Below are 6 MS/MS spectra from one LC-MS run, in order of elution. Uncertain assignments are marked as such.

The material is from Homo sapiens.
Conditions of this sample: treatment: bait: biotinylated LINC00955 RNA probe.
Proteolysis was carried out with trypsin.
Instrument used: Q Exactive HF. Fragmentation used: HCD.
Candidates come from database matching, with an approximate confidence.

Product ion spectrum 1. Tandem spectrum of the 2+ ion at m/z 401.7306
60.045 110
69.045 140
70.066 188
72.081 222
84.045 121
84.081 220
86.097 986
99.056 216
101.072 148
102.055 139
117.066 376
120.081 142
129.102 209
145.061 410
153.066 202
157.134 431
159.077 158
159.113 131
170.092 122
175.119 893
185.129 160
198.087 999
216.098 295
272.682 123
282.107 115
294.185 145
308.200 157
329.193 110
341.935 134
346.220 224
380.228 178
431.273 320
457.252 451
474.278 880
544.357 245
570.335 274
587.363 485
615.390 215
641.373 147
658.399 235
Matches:
- GSALQK(carb)R, highly likely
Peak labels: {"imm S": 60.045, "imm Q-NH3": 84.045, "imm L/I": 86.097, "imm Q": 101.072, "a2": 117.066, "b2": 145.061, "int(AL-CO)": 157.134, "int(SA)": 159.077, "y1": 175.119, "int(AL)": 185.129, "b3-H2O": 198.087, "b3": 216.098, "y4++": 294.185, "y2-NH3": 329.193, "y2": 346.220, "y3-NH3": 457.252, "y3": 474.278, "y4-NH3": 570.335, "y4": 587.363, "y5-NH3": 641.373, "y5": 658.399}

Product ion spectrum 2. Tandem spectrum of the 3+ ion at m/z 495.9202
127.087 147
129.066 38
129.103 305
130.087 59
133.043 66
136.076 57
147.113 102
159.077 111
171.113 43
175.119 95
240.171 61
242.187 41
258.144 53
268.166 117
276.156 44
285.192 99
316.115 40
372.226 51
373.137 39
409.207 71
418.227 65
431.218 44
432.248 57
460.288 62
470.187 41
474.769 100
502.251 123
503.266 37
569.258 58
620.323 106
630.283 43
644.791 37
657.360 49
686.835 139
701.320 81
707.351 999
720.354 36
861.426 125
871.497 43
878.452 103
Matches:
- IGE(cam)EEIQKPEEK, less likely
- IGEE(cam)EIQKPEEK, less likely
- IGEEE(cam)IQKPEEK, less likely
Peak labels under the best match: {"y1-H2O": 129.103, "y1-NH3": 130.087, "y1": 147.113, "b2": 171.113, "y2-H2O": 258.144, "y2": 276.156, "y4": 502.251, "y11++": 686.835, "y7": 871.497}

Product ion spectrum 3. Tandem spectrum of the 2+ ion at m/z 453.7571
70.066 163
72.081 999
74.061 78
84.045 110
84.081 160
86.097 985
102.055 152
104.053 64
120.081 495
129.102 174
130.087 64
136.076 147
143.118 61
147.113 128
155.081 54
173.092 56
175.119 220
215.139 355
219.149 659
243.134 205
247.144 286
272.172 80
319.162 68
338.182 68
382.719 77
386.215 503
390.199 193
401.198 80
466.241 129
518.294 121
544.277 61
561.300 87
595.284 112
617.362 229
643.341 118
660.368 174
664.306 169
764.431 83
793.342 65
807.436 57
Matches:
- VFVK(carb)AGDK, highly likely
Peak labels: {"imm V": 72.081, "imm K-NH3": 84.081, "imm F": 120.081, "y1-H2O": 129.102, "y1-NH3": 130.087, "y1": 147.113, "a2": 219.149, "b2": 247.144, "y3": 319.162, "y4": 390.199, "y5-NH3": 544.277, "y5": 561.300, "y6-NH3": 643.341, "y6": 660.368, "y7": 807.436}

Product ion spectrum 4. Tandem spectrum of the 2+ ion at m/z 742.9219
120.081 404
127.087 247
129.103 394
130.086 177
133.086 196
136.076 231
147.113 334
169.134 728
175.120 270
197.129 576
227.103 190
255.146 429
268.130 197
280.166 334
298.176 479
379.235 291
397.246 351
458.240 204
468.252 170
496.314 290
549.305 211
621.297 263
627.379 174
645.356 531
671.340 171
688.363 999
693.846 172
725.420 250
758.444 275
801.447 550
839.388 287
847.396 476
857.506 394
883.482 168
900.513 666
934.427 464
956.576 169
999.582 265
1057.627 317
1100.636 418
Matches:
- STPVTVVLPDTK(carb)GK, about even
Peak labels: {"y1-H2O": 129.103, "y1-NH3": 130.086, "y1": 147.113, "b3-H2O": 268.130, "int(TPV-H2O)": 280.166, "int(TPV)": 298.176, "int(PVTV)": 397.246, "int(PVTVV)": 496.314, "y6-NH3": 671.340, "y6": 688.363, "y7": 801.447, "y8-NH3": 883.482, "y8": 900.513, "y9": 999.582, "y10": 1100.636}

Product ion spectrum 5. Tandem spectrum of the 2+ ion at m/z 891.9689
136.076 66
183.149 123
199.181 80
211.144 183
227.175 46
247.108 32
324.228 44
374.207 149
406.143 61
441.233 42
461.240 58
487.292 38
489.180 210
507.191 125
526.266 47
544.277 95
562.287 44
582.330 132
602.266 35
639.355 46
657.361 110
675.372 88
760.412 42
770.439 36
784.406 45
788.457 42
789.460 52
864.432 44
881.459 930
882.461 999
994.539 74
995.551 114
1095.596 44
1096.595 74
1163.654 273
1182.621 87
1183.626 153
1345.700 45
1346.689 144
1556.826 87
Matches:
- C(pyrocam)VYTIPAHQNLVTGVK, about even
Peak labels: {"imm Y": 136.076, "b3": 406.143, "b4-H2O": 489.180, "b4": 507.191, "y11++": 582.330, "b5-H2O": 602.266, "y11": 1163.654}

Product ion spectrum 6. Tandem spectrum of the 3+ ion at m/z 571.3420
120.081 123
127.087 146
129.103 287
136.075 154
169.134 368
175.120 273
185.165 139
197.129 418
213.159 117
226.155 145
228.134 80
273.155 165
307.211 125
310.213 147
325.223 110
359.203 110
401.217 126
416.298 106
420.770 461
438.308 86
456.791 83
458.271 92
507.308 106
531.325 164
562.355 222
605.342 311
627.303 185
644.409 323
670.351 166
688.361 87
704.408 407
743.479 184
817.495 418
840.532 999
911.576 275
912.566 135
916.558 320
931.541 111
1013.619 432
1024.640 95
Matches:
- TK(carb)QSTVLAPVIDLKR, more likely than not
- (carb)-TKQSTVLAPVIDLKR, less likely
Peak labels under the best match: {"int(PV-CO)": 169.134, "y1": 175.120, "int(VL-CO)": 185.165, "int(PV)": 197.129, "int(VL)": 213.159, "b2": 273.155, "int(PVI)": 310.213, "b3": 401.217, "y3": 416.298, "y7++": 420.770, "y4": 531.325, "y10++": 562.355, "y5": 644.409, "b6-H2O": 670.351, "b6": 688.361, "y6": 743.479, "y7": 840.532, "y8": 911.576, "y9": 1024.640}